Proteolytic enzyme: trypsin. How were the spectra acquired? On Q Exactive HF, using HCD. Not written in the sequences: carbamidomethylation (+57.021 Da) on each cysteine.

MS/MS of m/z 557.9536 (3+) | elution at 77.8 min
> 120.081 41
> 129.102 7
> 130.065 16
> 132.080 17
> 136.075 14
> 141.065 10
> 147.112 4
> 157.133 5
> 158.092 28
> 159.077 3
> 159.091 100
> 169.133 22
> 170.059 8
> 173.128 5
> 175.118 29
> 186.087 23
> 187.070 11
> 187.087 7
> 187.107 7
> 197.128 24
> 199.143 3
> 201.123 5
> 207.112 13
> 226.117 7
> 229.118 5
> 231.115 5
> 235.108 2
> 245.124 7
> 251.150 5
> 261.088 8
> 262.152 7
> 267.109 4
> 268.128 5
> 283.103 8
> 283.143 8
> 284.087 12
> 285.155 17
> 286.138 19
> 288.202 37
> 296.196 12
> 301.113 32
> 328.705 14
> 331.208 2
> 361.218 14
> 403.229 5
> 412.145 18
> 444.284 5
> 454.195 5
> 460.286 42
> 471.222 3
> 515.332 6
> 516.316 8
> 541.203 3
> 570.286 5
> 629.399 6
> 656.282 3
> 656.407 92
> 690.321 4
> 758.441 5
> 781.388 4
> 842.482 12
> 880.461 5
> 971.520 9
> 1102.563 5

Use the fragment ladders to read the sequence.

Taking the precursor at m/z 557.9536 with its charge of 3+, we get a neutral mass of 1670.839 Da.

y ladder as read from the C-terminus, with water plus a proton (19.018) as the base:
y1 175.118: +156.100 = R
y2 262.152: +87.034 = S
y3 361.218: +99.066 = V
y4 460.286: +99.068 = V
y6 656.407: +196.121 = a mass that would fit P + V
y7 842.482: +186.075 = W
y8 971.520: +129.038 = E
y9 1102.563: +131.043 = M
Mass difference, last y ion to MH+: 569.28 = a gap, left open

From a start of one proton (1.007), the b ions read from the N-terminal end:
b2 186.087: +185.080 = a mass that would fit A + N, or G + Q
b3 285.155: +99.068 = V
b? 471.222: +186.067 = a mass that would fit W, or A + D, or E + G
b? 570.286: +99.064 = V

Result: <gap 185.080>V<gap 186.067>VMEW<gap 196.121>VVSR, incomplete where a mass is shown.

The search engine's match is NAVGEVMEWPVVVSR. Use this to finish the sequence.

- NA: calculated 185.080, observed 185.080
- GE: calculated 186.064, observed 186.067
- PV: calculated 196.121, observed 196.121
Calculated mass 1670.845 Da; observed 1670.839 Da.

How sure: 99%
Fragment annotation: 158.092 a2; 159.077 int(GE-CO); 159.091 imm. W; 169.133 int(PV-CO); 175.118 y1; 186.087 b2; 187.070 int(GE); 187.107 int(VS); 197.128 int(PV); 199.143 int(VV); 201.123 int(EV-CO); 229.118 int(EV); 231.115 int(VM); 245.124 y2-NH3; 261.088 int(ME); 262.152 y2; 268.128 b3-NH3; 285.155 b3; 286.138 int(VGE); 296.196 int(PVV); 328.705 y6 2+; 361.218 y3; 454.195 b5-NH3; 460.286 y4; 471.222 b5; 570.286 b6; 656.407 y6; 842.482 y7; 971.520 y8; 1102.563 y9